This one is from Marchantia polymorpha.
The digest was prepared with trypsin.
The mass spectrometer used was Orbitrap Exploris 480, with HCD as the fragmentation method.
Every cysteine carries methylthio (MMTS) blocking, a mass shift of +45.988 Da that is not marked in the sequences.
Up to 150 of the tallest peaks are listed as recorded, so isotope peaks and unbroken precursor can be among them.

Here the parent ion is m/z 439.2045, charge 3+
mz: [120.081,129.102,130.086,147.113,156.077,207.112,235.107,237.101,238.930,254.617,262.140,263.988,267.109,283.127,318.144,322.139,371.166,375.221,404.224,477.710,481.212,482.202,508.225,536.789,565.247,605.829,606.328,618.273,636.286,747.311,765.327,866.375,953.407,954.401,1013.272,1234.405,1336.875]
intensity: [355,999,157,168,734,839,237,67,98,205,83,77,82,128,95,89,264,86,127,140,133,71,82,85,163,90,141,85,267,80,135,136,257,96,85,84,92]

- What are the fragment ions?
  156.077 [y1], 371.166 [y3], 508.225 [y4], 254.617 [y4^2], 565.247 [y5], 283.127 [y5^2], 636.286 [y6], 765.327 [y7], 866.375 [y8], 953.407 [y9], 267.109 [y2-NH3], 618.273 [y6-H2O], 747.311 [y7-H2O], 207.112 [internal-SF-CO], 235.107 [internal-SF], 322.139 [internal-SFS], 120.081 [F immonium]

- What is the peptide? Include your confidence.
  KSFSTEAGHSQH
Confidence: confident